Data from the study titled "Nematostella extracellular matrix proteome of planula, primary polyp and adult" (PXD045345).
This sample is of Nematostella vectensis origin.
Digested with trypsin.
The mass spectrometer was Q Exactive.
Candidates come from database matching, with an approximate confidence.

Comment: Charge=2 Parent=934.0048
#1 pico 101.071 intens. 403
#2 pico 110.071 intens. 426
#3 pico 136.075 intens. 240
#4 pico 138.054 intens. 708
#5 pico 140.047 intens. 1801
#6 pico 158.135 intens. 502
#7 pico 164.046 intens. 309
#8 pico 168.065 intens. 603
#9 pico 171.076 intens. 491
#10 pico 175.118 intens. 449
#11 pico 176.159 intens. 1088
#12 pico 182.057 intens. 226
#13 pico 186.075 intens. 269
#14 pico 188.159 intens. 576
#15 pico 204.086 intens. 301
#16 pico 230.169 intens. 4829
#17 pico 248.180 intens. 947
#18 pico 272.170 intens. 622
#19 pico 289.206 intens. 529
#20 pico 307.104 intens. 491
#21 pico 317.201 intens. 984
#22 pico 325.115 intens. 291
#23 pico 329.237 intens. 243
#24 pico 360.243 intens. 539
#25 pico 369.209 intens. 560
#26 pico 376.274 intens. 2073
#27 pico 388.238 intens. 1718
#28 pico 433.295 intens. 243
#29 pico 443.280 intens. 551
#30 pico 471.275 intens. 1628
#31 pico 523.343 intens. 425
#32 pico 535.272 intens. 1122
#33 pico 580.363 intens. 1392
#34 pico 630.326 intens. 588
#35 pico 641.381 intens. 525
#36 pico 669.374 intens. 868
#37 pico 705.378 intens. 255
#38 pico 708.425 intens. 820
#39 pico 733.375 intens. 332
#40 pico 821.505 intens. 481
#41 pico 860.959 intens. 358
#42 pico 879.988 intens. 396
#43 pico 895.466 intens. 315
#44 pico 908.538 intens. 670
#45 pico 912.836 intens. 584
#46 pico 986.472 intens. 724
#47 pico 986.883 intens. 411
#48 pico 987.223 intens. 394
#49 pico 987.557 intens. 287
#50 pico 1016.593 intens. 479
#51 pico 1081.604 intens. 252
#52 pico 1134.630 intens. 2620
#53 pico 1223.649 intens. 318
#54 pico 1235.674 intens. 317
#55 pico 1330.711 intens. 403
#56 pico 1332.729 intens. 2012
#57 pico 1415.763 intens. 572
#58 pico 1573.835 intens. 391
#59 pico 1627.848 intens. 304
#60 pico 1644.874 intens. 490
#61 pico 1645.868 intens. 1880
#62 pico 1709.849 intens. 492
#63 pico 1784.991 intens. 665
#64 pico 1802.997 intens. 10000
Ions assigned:
  376.274 y1
  523.343 y2
  580.363 y3
  708.425 y4
  821.505 y5
  908.538 y6
  1134.630 y8
  1235.674 y9
  1332.729 y10
  317.201 b1
  388.238 b2
  535.272 b3
  733.375 b5
  1415.763 y11-CH4SO
  471.275 b3-CH4SO
  669.374 b5-CH4SO
  895.466 b7-CH4SO
  1223.649 b10-CH4SO
  289.206 a1
  360.243 a2
  705.378 a5
  101.071 immonium Q
  230.169 intact tag
Sequence: [TMT6plex]-SAM[Oxidation]PTPESLQGFK[TMT6plex] (high)
Modified residues: a TMT 6/10/11-plex tag on the N-terminus, oxidation on M3 and a TMT 6/10/11-plex tag on K13; Monoisotopic mass: 1865.9963 Da; Matched intensity: 44%; Bonds covered: 11 of 12; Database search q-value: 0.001; Protein: E1 ubiquitin-activating enzyme (NEMVEDRAFT_v1g129964, A7SSG6); Residues: 780-792